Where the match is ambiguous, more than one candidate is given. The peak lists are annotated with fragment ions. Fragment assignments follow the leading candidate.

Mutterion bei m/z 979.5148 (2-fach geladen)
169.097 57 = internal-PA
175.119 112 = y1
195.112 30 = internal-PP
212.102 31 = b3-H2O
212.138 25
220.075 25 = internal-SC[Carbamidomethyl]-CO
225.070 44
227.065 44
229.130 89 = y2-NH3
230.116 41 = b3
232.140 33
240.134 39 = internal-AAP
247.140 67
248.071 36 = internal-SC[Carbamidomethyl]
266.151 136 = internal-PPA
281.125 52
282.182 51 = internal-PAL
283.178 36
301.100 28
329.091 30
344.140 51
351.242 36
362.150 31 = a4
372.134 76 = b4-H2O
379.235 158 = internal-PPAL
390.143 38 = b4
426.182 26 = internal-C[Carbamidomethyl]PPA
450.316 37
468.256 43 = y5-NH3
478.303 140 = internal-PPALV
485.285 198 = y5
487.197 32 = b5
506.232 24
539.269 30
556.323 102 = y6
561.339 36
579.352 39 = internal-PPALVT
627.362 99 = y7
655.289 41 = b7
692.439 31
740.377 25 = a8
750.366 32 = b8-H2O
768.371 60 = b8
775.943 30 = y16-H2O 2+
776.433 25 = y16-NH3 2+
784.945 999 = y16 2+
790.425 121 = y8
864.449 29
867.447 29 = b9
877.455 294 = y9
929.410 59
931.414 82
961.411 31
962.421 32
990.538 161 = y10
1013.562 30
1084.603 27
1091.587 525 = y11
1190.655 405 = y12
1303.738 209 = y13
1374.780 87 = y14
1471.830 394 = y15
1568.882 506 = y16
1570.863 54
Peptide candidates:
#1 AASC[Carbamidomethyl]PPALVTLSYAAPAAAR (prob. 0.99)
Formula: C86H140N24O26S | Error: +3.0 ppm | Cleavages seen: 14 of 19 | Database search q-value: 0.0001 | Order not fixed by the main ion series: A1-S3, P16-A19

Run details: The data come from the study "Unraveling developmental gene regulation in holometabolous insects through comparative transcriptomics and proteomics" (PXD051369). The analysed material came from Bombyx mori. Recorded for this sample: material: whole animal; time: egg, freshly laid (white); stage: egg. Digestion enzyme: trypsin. The instrument was Orbitrap Exploris 480, and the fragmentation method was HCD.